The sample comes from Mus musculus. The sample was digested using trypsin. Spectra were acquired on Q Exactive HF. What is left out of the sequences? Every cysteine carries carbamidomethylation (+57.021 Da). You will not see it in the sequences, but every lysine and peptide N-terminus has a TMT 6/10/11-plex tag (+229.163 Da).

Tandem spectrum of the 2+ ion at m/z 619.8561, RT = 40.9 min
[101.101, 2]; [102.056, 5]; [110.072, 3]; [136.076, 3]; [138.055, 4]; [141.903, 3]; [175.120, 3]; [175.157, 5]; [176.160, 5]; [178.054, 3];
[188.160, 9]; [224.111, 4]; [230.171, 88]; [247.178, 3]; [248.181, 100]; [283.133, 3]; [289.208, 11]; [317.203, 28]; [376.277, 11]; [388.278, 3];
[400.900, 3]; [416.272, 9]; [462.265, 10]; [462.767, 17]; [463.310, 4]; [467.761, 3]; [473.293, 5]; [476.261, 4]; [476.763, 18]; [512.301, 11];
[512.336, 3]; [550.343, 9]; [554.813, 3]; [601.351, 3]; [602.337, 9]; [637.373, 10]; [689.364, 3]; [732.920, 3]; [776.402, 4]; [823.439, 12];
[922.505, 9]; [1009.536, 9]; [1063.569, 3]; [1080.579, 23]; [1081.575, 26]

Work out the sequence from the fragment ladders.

Given a precursor m/z of 619.8561 and a charge of 2+, the neutral mass equals 1237.698 Da.

y series, read from the C-terminus, beginning at water plus a proton (19.018):
y1 376.277: +357.259 = K(+229.16)
y2 463.310: +87.033 = S
y3 550.343: +87.033 = S
y4 637.373: +87.030 = S
y ion 823.439: +186.066 = a gap that fits W, or A + D, or E + G (order open)
y ion 922.505: +99.066 = V
The last y ion falls 316.20 short of MH+, which corresponds to S with the terminal +229.16

The b series is read from the N-terminus and starts from a proton (1.007):
b1 317.203: +316.196 = S with the terminal +229.16
b2 416.272: +99.069 = V
b3 473.293: +57.021 = G
b4 602.337: +129.044 = E
b5 689.364: +87.027 = S
b6 776.402: +87.038 = S
MH+ - H2O - last b ion: 444.29 = a gap that fits K(+229.16) + S (order open)

Record: peptide SVGESSSK, matched; mass 1237.692 Da, calculated.

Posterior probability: 0.99
Fragment ions:
102.06: imm(E)
230.17: cleaved tag
289.21: a1
317.20: b1
376.28: y1
388.28: a2
416.27: b2
463.31: y2
473.29: b3
550.34: y3
602.34: b4
637.37: y4
689.36: b5
776.40: b6
823.44: y6
922.51: y7